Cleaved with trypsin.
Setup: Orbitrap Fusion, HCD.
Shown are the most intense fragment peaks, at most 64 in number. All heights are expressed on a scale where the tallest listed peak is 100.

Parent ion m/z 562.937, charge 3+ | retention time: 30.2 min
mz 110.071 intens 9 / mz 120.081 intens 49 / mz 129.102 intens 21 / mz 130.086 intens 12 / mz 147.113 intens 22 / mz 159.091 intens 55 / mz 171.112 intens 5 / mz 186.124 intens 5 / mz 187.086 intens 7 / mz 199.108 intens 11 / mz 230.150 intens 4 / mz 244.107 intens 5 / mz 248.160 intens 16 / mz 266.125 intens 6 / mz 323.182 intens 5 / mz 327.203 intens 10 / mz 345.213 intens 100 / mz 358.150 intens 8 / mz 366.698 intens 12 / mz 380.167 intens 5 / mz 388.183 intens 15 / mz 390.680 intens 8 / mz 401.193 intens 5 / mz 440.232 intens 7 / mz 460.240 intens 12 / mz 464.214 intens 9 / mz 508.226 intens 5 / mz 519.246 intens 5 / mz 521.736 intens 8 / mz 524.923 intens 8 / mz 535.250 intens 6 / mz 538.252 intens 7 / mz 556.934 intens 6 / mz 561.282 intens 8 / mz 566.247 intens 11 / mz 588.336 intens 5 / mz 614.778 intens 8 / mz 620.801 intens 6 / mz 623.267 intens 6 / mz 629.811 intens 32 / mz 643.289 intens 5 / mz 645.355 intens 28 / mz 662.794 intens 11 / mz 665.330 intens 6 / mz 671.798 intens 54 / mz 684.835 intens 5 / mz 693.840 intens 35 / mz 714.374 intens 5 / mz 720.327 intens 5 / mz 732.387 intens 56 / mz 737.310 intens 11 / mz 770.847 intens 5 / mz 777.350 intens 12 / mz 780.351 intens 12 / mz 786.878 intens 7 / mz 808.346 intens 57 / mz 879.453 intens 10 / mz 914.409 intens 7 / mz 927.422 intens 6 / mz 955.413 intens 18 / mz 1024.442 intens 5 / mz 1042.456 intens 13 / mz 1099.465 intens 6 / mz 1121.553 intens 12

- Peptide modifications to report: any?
  No, nothing to report.

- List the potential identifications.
  GGWGAHGGGAFSGKDPTK (prob. 99%)

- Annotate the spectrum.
  imm H = 110.07 | imm F = 120.08 | y1-18 = 129.10 | y1-17 = 130.09 | y1 = 147.11 | imm W = 159.09 | int(PT-28) = 171.11 | int(GK) = 186.12 | int(PT) = 199.11 | y2-18 = 230.15 | int(GW) = 244.11 | y2 = 248.16 | int(GAH) = 266.13 | y6^2+ = 323.18 | y3-18 = 327.20 | y3 = 345.21 | b4 = 358.15 | y7^2+ = 366.70 | int(SGKD) = 388.18 | y8^2+ = 440.23 | y4 = 460.24 | y16^3+ = 524.92 | a6 = 538.25 | parent-18^3+ = 556.93 | y12^2+ = 561.28 | b6 = 566.25 | y5 = 588.34 | y13-18^2+ = 620.80 | b7 = 623.27 | y13^2+ = 629.81 | y6 = 645.36 | b15-18^2+ = 662.79 | y14^2+ = 665.33 | b15^2+ = 671.80 | y15-18^2+ = 684.84 | y15^2+ = 693.84 | y7-18 = 714.37 | b16^2+ = 720.33 | y7 = 732.39 | b9 = 737.31 | b17^2+ = 770.85 | a10 = 780.35 | y16^2+ = 786.88 | b10 = 808.35 | y8 = 879.45 | a11 = 927.42 | b11 = 955.41 | b12-18 = 1024.44 | b12 = 1042.46 | b13 = 1099.47 | y12 = 1121.55